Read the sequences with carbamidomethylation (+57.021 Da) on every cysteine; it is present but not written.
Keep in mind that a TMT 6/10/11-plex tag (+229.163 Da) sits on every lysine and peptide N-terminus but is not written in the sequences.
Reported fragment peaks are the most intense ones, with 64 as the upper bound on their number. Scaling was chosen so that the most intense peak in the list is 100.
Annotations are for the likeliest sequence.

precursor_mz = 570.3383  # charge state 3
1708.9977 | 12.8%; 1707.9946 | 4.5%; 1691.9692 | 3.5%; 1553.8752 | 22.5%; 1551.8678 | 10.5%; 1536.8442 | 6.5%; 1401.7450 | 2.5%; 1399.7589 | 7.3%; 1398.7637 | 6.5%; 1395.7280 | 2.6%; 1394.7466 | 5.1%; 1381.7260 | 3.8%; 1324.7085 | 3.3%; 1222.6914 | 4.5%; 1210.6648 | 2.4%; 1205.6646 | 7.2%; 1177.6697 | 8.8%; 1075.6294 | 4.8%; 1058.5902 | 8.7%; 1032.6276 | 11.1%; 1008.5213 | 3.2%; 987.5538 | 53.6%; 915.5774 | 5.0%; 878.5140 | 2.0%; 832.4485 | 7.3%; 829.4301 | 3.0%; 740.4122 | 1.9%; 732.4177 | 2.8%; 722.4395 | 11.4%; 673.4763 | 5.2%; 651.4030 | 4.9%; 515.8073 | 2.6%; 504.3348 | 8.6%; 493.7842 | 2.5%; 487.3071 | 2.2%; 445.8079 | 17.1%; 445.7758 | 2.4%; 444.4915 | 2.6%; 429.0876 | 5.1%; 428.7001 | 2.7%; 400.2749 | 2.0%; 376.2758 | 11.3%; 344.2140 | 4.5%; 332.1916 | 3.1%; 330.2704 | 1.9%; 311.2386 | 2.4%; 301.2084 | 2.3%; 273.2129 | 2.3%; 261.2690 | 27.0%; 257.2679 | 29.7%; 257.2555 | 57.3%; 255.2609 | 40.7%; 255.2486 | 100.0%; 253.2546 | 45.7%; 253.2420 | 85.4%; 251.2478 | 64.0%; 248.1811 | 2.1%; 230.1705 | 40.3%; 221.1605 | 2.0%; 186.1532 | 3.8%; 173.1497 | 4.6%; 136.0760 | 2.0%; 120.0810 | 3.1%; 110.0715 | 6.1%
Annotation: 376.2758 = y1, 504.3348 = y2, 651.4030 = y3, 722.4395 = y4, 1008.5213 = y7, 344.2140 = b1, 987.5538 = b5, 1058.5902 = b6, 1205.6646 = b7, 487.3071 = y2-17, 673.4763 = a2, 1177.6697 = a7, 1708.9977 = p, 120.0810 = imm. F, 230.1705 = intact tag
Peptide: NKGNDAFQK
How sure: strong
Modified residues: only the fixed ones | Precursor error: +3.2 ppm | Backbone bonds with an ion: 6 of 8 | Observed mass: 1707.993 Da | Order taken from the database: G3-D5

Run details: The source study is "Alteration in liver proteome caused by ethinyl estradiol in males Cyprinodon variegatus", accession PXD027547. Organism of origin: Cyprinodon variegatus. Recorded for this sample: run type: fraction series; material: liver; sex: male; TMT mix: 5 ethinyl estradiol 100 ng/L pools and 5 solvent control (DMSO) pools; time: 7 days exposure. Peptides were generated by digestion with trypsin. Measured on LTQ Orbitrap Elite.